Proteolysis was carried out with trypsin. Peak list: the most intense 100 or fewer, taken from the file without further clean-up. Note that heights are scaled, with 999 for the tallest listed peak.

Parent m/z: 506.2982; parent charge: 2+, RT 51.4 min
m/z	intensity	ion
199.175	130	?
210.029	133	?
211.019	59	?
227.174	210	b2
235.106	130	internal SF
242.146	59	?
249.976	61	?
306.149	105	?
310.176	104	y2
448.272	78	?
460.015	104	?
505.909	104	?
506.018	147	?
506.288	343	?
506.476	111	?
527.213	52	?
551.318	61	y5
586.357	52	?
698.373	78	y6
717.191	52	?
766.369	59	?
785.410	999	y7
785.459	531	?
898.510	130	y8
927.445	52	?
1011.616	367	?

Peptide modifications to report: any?
None to report.

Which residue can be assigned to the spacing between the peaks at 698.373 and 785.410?
Subtraction gives 87.037, which matches the residue mass of serine (S) (87.032).

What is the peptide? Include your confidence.
  LISFAAVYK	very high

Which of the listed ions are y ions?
y2, y5, y6, y7 and y8.

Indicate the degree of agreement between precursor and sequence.
The expected m/z is 506.2973, making the error +1.8 ppm.

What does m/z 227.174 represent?
m/z 227.174 is assigned as b2, that is, the first 2 residues (LI), charge 1+.

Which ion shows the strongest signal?
You are looking at y7 at m/z 785.410, which corresponds to the last 7 residues (SFAAVYK), charge 1+.